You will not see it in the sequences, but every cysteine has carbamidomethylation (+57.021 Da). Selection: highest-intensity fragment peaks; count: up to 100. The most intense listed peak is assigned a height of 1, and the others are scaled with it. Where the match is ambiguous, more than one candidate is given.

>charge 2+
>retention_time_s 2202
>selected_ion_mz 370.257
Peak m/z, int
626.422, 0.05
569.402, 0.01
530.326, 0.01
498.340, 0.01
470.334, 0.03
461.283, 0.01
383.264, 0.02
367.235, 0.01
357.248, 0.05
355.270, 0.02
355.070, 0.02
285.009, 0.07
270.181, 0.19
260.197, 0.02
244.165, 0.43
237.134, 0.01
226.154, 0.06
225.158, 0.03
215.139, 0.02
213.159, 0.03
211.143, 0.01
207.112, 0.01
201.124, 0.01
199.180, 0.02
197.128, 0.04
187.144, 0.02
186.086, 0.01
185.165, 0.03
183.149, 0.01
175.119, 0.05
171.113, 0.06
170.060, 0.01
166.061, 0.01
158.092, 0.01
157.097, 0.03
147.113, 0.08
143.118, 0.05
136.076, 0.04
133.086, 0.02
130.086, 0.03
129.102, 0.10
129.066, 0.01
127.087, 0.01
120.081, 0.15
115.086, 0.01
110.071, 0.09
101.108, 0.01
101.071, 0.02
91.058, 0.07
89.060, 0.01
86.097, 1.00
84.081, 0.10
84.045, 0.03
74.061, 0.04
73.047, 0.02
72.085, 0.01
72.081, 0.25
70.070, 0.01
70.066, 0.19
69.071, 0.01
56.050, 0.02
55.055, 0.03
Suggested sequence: LGVLLPK
Confidence in the match: 99%
Competing matches: n/a
Modified residues: none; Monoisotopic mass: 738.5004 Da; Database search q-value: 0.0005; Neutral mass: 738.499 Da; Specificity: one end was not made by the enzyme; Stretches of unproven order: none
Matched peaks: Imm-P (70.066), Imm-V (72.081), Imm-K-NH3 (84.081), Imm-L/I (86.097), Imm-K (101.108), y1-H2O (129.102), y1-NH3 (130.086), a2 (143.118), y1 (147.113), int(GV) (157.097), b2 (171.113), int(LP-CO) (183.149), int(VL-CO) (185.165), int(LP) (211.143), int(VL) (213.159), y2-H2O (226.154), y2 (244.165), b3 (270.181), a4 (355.270), y3 (357.248), b4 (383.264), y4 (470.334), y5 (569.402), y6 (626.422)

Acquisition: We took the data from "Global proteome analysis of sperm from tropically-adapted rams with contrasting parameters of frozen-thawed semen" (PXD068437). The sample is from Ovis aries. Sample conditions: strain: hair sheep. Digestion protease: trypsin. Note that the instrument was Q Exactive Plus.